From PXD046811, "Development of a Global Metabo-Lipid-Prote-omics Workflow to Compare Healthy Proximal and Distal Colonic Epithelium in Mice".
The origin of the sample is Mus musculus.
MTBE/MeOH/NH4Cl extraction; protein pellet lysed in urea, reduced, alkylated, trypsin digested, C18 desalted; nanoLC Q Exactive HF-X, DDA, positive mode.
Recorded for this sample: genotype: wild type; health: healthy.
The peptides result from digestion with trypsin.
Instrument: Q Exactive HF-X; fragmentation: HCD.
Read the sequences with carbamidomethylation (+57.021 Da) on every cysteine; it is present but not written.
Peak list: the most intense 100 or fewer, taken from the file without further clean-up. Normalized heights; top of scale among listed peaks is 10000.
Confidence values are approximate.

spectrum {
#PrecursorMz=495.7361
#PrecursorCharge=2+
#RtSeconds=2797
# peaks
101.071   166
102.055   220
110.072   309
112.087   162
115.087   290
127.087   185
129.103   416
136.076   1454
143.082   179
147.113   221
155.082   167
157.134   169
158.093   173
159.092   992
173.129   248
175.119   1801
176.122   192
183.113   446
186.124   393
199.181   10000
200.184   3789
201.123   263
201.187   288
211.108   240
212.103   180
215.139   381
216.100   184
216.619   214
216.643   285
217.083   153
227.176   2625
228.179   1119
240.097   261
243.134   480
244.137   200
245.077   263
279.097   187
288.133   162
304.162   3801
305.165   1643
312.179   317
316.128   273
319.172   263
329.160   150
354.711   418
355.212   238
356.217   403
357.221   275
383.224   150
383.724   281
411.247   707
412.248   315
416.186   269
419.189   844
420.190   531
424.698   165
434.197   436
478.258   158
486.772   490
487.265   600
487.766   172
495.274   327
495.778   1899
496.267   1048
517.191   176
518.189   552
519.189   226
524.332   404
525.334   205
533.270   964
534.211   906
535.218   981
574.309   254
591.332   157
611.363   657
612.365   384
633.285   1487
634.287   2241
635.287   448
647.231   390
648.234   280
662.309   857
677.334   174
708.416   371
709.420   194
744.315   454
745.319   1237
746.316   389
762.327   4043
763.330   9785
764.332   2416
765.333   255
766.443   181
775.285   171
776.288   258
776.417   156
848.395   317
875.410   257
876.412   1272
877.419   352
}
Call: AAWEVDSGR (0.90)
PTMs: none
Molecular formula: C42H63N13O15
Precursor mass error: +1.0 ppm
Share of listed intensity explained: 9%
Cleavages seen: 6 of 8
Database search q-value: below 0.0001
From protein: Medium-chain specific acyl-CoA dehydrogenase, mitochondrial (Acadm, P45952)
Residues: 340-348
Species: Mus musculus
Neutral mass: 989.458 Da
Order not fixed by the main ion series: S7-G8
Peak assignments:
102.06: E immonium
112.09: R-NH3 immonium
115.09: a2
143.08: b2
158.09: y1-NH3
159.09: W immonium
175.12: y1
176.12: y1 M+1
319.17: y3
329.16: b3
416.19: y4-H2O
424.70: y7(2+)
434.20: y4
533.27: y5
662.31: y6
848.40: y7